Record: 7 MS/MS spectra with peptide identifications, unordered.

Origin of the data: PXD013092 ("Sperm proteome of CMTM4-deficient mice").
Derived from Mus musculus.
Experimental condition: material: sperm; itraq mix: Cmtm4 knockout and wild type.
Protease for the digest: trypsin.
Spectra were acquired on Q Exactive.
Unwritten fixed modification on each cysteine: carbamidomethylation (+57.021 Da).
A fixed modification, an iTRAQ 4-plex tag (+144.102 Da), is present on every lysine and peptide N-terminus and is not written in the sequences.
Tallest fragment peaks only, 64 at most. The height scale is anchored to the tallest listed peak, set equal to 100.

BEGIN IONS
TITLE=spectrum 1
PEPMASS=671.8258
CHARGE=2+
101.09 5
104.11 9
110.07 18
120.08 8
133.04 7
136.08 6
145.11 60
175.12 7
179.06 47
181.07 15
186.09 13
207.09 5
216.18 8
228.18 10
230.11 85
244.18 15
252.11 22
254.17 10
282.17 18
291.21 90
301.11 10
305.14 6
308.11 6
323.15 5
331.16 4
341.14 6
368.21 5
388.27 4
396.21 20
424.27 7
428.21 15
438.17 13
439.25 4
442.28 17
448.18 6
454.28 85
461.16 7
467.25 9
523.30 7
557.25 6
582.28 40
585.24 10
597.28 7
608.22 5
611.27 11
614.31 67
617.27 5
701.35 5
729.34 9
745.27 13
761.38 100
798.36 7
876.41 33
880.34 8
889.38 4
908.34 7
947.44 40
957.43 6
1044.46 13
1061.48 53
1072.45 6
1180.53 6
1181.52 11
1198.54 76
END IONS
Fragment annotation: 291.21 is y_1 | 454.28 is y_2 | 614.31 is y_3 | 761.38 is y_4 | 876.41 is y_5 | 947.44 is y_6 | 1061.48 is y_7 | 282.17 is b_1 | 396.21 is b_2 | 467.25 is b_3 | 582.28 is b_4 | 729.34 is b_5 | 889.38 is b_6 | 597.28 is y_3-NH3 | 1044.46 is y_7-NH3 | 254.17 is a_1 | 368.21 is a_2 | 439.25 is a_3 | 701.35 is a_5 | 186.09 is internal-NA | 301.11 is internal-NAD | 308.11 is internal-FC | 448.18 is internal-NADF | 110.07 is imm. H | 120.08 is imm. F | 133.04 is imm. C(cam) | 136.08 is imm. Y | 145.11 is tag ion
Best candidate: HNADFCYK
How sure: 0.99
Lower-ranked matches: -
PTMs: only the fixed ones; Precursor error: -0.7 ppm; Share of listed intensity explained: 60%; Species: Mus musculus; Order not shown by the fragments: none

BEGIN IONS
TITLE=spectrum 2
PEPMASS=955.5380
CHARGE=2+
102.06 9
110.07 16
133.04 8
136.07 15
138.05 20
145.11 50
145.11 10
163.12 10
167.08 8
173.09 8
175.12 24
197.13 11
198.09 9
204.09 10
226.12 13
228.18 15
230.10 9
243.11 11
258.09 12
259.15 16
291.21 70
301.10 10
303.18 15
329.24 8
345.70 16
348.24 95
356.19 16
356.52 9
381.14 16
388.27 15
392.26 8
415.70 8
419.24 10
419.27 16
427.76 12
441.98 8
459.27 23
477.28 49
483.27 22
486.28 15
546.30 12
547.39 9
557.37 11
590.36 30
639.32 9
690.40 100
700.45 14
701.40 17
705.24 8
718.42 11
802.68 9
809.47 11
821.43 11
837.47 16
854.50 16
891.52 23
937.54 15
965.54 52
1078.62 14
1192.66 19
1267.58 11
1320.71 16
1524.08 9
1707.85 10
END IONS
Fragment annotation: 291.21 is y_1 | 348.24 is y_2 | 477.28 is y_3 | 590.36 is y_4 | 718.42 is y_5 | 690.40 is b_4 | 837.47 is b_5 | 965.54 is b_6 | 483.27 is b_6++ | 1078.62 is b_7 | 1192.66 is b_8 | 1320.71 is b_9 | 459.27 is y_3-H2O | 701.40 is y_5-NH3 | 557.37 is b_3-H2O | 547.39 is a_3 | 809.47 is a_5 | 937.54 is a_6 | 243.11 is internal-NQ | 356.19 is internal-QLN | 102.06 is imm. E | 145.11 is tag ion
Best candidate: KGTDFQLNQLEGK
How sure: 0.99
Lower-ranked matches: -
PTMs: only the fixed ones; Precursor error: -1.0 ppm; Share of listed intensity explained: 57%; Order not shown by the fragments: K1-D4

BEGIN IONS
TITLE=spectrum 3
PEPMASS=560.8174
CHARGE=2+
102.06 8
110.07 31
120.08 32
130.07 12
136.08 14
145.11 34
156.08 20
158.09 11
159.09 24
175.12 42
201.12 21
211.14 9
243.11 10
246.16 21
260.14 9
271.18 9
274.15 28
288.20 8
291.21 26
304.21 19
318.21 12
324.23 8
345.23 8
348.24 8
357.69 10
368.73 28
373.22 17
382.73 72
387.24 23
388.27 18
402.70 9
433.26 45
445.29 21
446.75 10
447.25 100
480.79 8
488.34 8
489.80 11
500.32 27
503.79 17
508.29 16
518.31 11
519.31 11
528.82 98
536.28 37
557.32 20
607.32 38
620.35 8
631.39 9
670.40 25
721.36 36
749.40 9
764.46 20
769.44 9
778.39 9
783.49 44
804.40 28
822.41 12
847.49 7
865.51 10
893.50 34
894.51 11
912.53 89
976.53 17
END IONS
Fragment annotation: 175.12 is y_1 | 288.20 is y_2 | 847.49 is y_6 | 274.15 is b_1 | 387.24 is b_2 | 500.32 is b_3 | 158.09 is y_1-NH3 | 271.18 is y_2-NH3 | 557.32 is y_4-CH4SO | 670.40 is y_5-CH4SO | 783.49 is y_6-CH4SO | 769.44 is b_5-CH4SO | 246.16 is a_1 | 528.82 is precursor-CH4SO++ | 102.06 is imm. E | 159.09 is imm. W | 145.11 is tag ion
Best candidate: ELLWM[+15.9949]LR
How sure: 0.90
Lower-ranked matches: -
PTMs: oxidation on M5; Precursor error: -2.7 ppm; Share of listed intensity explained: 30%; Species: Mus musculus; Order not shown by the fragments: W4-M5

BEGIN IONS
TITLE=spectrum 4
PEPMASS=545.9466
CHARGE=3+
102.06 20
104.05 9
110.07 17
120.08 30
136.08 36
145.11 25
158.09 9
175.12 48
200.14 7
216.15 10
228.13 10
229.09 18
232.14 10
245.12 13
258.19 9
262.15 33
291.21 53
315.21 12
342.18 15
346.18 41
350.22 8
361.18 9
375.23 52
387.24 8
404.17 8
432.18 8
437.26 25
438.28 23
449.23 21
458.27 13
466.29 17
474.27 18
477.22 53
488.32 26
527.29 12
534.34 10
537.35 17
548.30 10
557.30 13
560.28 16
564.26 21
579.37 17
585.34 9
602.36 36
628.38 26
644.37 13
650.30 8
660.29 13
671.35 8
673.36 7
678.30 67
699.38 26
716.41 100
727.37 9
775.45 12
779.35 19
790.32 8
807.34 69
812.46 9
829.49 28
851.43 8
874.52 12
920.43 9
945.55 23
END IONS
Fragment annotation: 175.12 is y_1 | 262.15 is y_2 | 375.23 is y_3 | 488.32 is y_4 | 602.36 is y_5 | 716.41 is y_6 | 829.49 is y_7 | 232.14 is b_1 | 346.18 is b_3 | 477.22 is b_4 | 564.26 is b_5 | 678.30 is b_6 | 807.34 is b_7 | 920.43 is b_8 | 158.09 is y_1-NH3 | 245.12 is y_2-NH3 | 585.34 is y_5-NH3 | 699.38 is y_6-NH3 | 812.46 is y_7-NH3 | 660.29 is b_6-H2O | 790.32 is b_7-NH3 | 449.23 is a_4 | 650.30 is a_6 | 779.35 is a_7 | 200.14 is internal-LN-CO | 228.13 is internal-LN | 229.09 is internal-NN | 342.18 is internal-LNN | 102.06 is imm. E | 104.05 is imm. M | 145.11 is tag ion
Best candidate: SGGMSNELNNIISR
How sure: 0.99
Lower-ranked matches: -
PTMs: only the fixed ones; Precursor error: +0.7 ppm; Share of listed intensity explained: 62%; Species: Mus musculus; Order not shown by the fragments: none

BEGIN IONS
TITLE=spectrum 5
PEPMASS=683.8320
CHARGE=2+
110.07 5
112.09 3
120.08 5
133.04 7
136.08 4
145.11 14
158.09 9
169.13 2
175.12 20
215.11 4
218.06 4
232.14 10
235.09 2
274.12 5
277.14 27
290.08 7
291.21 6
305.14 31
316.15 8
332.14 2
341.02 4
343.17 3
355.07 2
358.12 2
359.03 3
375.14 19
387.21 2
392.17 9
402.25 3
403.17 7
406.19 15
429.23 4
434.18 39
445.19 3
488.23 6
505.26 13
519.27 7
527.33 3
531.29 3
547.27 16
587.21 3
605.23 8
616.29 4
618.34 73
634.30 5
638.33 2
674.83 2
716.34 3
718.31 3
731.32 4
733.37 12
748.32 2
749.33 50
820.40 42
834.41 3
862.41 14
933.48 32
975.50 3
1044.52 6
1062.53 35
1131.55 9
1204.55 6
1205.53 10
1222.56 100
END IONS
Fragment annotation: 175.12 is y_1 | 232.14 is y_2 | 392.17 is y_3 | 505.26 is y_4 | 618.34 is y_5 | 733.37 is y_6 | 820.40 is y_7 | 933.48 is y_8 | 1062.53 is y_9 | 305.14 is b_1 | 434.18 is b_2 | 547.27 is b_3 | 634.30 is b_4 | 749.33 is b_5 | 862.41 is b_6 | 975.50 is b_7 | 158.09 is y_1-NH3 | 215.11 is y_2-NH3 | 375.14 is y_3-NH3 | 488.23 is y_4-NH3 | 716.34 is y_6-NH3 | 1044.52 is y_9-H2O | 616.29 is b_4-H2O | 731.32 is b_5-H2O | 277.14 is a_1 | 406.19 is a_2 | 519.27 is a_3 | 834.41 is a_6 | 674.83 is precursor-H2O++ | 218.06 is internal-CG | 274.12 is internal-LC | 316.15 is internal-ISD | 387.21 is internal-ILC | 429.23 is internal-ISDI | 445.19 is internal-EISD | 112.09 is imm. R-NH3 | 133.04 is imm. C(cam) | 145.11 is tag ion
Best candidate: CEISDILCGR
How sure: 0.99
Lower-ranked matches: -
PTMs: only the fixed ones; Precursor error: -0.6 ppm; Share of listed intensity explained: 73%; Species: Mus musculus; Order not shown by the fragments: none

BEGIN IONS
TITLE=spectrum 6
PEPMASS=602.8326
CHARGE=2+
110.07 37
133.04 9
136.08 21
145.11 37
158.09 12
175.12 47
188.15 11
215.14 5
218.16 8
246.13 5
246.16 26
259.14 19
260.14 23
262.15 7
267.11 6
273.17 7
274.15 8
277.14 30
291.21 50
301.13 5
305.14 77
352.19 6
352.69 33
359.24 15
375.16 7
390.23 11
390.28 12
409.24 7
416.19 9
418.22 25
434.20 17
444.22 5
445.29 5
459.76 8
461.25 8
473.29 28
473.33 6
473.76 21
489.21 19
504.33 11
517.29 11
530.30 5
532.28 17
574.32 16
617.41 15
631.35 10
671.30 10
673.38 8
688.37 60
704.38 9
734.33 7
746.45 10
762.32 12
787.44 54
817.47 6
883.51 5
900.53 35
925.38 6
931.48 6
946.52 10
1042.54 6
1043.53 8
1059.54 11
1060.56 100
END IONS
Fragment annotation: 175.12 is y_1 | 461.25 is y_5 | 532.28 is y_6 | 631.35 is y_7 | 688.37 is y_8 | 787.44 is y_9 | 900.53 is y_10 | 305.14 is b_1 | 418.22 is b_2 | 517.29 is b_3 | 574.32 is b_4 | 673.38 is b_5 | 158.09 is y_1-NH3 | 259.14 is y_2-NH3 | 444.22 is y_5-NH3 | 277.14 is a_1 | 390.23 is a_2 | 133.04 is imm. C(cam) | 145.11 is tag ion
Best candidate: CIVGVAGGATR
How sure: 0.99
Lower-ranked matches: -
PTMs: only the fixed ones; Precursor error: -0.8 ppm; Share of listed intensity explained: 43%; Species: Mus musculus; Order not shown by the fragments: G7-T10

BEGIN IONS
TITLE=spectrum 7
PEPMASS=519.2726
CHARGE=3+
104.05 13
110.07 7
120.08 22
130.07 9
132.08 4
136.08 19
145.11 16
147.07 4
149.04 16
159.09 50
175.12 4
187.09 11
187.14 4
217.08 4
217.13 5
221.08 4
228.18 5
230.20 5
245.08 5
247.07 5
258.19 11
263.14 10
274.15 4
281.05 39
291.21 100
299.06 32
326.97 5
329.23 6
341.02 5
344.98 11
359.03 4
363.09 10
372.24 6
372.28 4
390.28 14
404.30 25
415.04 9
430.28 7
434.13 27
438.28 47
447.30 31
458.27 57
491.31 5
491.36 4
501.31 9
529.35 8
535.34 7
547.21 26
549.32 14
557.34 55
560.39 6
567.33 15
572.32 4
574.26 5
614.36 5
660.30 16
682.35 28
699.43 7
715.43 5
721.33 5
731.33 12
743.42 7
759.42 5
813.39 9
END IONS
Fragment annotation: 291.21 is y_1 | 438.28 is y_2 | 567.33 is y_3 | 682.35 is y_4 | 813.39 is y_5 | 258.19 is b_1 | 329.23 is b_2 | 458.27 is b_3 | 557.34 is b_4 | 743.42 is b_5 | 549.32 is y_3-H2O | 230.20 is a_1 | 430.28 is a_3 | 529.35 is a_4 | 715.43 is a_5 | 217.08 is internal-DE-CO | 245.08 is internal-DE | 247.07 is internal-MD | 104.05 is imm. M | 120.08 is imm. F | 159.09 is imm. W | 145.11 is tag ion
Best candidate: LAEVWMDEFK
How sure: 0.99
Lower-ranked matches: -
PTMs: only the fixed ones; Precursor error: -2.3 ppm; Share of listed intensity explained: 53%; Order not shown by the fragments: none